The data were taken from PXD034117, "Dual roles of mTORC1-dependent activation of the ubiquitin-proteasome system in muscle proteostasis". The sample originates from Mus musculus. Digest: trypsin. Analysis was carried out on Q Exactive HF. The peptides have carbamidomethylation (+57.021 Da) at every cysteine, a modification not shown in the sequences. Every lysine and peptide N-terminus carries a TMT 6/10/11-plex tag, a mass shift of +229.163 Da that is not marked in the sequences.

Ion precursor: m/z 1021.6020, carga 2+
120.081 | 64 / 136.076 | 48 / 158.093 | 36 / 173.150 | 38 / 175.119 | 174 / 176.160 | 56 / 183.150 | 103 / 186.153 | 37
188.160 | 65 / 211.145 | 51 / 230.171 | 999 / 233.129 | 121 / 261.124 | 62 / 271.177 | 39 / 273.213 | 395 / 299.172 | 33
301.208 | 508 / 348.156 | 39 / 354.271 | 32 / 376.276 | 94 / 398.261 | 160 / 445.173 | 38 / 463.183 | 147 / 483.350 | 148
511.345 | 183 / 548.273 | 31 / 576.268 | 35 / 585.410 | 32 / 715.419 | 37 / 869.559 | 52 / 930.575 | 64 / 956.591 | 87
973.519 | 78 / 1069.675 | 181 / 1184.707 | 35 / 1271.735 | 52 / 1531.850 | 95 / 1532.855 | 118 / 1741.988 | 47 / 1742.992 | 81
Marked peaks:
immonium Y 136.08
y1-NH3+ 158.09
y1+ 175.12
internal PL-CO 183.15
internal PL 211.15
intact tag 230.17
internal PY-CO 233.13
internal PY 261.12
y2-NH3+ 271.18
a1+ 273.21
internal LNA 299.17
b1+ 301.21
internal PYS 348.16
b2+ 398.26
internal PYSD 463.18
a3+ 483.35
b3+ 511.35
internal PYSDI 576.27
y5+ 585.41
y8+ 869.56
y9+ 956.59
b7+ 973.52
y10+ 1069.68
y11+ 1184.71
y12+ 1271.74
y14+ 1531.85
y14+ iso1 1532.86
y16+ 1741.99
y16+ iso1 1742.99
Proposed peptide: APLPYSDISGLNALLLR, confident
Modifications: only the fixed ones | Elemental formula: C91[13C]4H157N22[15N]O26 | Calculated mass: 2041.1775 Da | Error: +5.9 ppm | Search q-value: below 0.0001 | Precursor neutral mass: 2041.189 Da | Order not fixed by the main ion series: P4-Y5, G10-N12, A13-L16